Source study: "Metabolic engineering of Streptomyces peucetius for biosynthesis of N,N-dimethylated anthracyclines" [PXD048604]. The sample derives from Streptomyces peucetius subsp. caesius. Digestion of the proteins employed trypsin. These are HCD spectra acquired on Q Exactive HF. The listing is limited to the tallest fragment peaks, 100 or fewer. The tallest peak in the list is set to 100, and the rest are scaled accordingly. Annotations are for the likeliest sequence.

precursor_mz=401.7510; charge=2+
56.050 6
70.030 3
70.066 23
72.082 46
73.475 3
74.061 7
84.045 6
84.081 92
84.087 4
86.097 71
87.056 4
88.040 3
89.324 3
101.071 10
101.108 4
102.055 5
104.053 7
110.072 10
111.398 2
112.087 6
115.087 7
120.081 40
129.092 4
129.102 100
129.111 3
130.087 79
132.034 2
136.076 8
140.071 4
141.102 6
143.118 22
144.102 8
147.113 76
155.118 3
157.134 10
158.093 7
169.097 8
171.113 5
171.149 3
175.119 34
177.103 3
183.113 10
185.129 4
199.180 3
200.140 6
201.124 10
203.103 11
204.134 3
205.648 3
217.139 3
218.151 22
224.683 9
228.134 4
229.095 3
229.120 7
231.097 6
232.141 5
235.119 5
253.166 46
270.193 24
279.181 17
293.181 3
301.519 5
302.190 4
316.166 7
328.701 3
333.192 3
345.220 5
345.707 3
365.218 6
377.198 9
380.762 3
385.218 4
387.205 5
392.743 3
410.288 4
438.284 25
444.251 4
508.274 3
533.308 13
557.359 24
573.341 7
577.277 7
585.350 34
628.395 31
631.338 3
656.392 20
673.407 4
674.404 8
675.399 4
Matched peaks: [(70.066, "imm. P"), (84.081, "imm. K-NH3"), (86.097, "imm. L/I"), (101.108, "imm. K"), (112.087, "imm. R-NH3"), (120.081, "imm. F"), (129.102, "y(1)-H2O"), (130.087, "y(1)-NH3"), (141.102, "PA-CO internal"), (147.113, "y(1)"), (169.097, "PA internal"), (200.140, "y(2)-H2O"), (201.124, "y(2)-NH3"), (218.151, "y(2)"), (253.166, "b(2)-NH3"), (270.193, "b(2)"), (293.181, "b(5)++"), (316.166, "PAF internal"), (328.701, "b(6)++"), (365.218, "y(3)"), (387.205, "PAFA internal"), (392.743, "prec-H2O++"), (410.288, "a(4)"), (438.284, "b(4)"), (533.308, "y(5)"), (557.359, "a(5)"), (585.350, "b(5)"), (628.395, "a(6)"), (656.392, "b(6)")]
Putative peptide: LRPAFAK, probability 85%
Modified residues: none; Formula: C38H63N11O8; Calculated monoisotopic mass: 801.4861 Da; Share of listed intensity explained: 66%; Backbone bonds with an ion: 4 of 6; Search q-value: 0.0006; Residues whose order the peaks leave open: L1-R2, P3-A4